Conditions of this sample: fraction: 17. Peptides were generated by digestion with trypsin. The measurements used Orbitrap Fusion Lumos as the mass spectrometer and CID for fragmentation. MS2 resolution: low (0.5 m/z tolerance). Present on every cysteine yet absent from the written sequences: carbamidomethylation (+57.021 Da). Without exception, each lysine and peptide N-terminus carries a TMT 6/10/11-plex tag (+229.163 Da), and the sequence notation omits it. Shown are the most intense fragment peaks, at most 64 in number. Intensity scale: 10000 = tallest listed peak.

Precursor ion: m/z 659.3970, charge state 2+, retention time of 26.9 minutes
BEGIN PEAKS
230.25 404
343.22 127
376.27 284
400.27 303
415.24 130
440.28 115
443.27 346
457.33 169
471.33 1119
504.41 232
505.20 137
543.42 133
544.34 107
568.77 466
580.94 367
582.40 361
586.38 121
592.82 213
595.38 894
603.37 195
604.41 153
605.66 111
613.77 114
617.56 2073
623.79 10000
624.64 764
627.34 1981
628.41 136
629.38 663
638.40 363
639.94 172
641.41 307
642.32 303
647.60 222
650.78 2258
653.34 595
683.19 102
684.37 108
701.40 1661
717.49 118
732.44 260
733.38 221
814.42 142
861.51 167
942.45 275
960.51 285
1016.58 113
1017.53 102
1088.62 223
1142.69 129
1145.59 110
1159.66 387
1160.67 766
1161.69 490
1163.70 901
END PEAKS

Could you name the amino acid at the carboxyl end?
It is lysine (K).

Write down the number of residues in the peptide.
7 amino acid residues.

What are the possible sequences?
AREDLQK
Certainty: 0.99
Other contenders: nothing close

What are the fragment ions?
y1 376.27 | y2 504.41 | y3 617.56 | b4 701.40 | y4 732.44 | b6 942.45

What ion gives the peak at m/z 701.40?
It is b4 at m/z 701.40: the first 4 residues (ARED), charge 1+.

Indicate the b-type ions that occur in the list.
b4 and b6.

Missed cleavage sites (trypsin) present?
1, C-terminal to R2.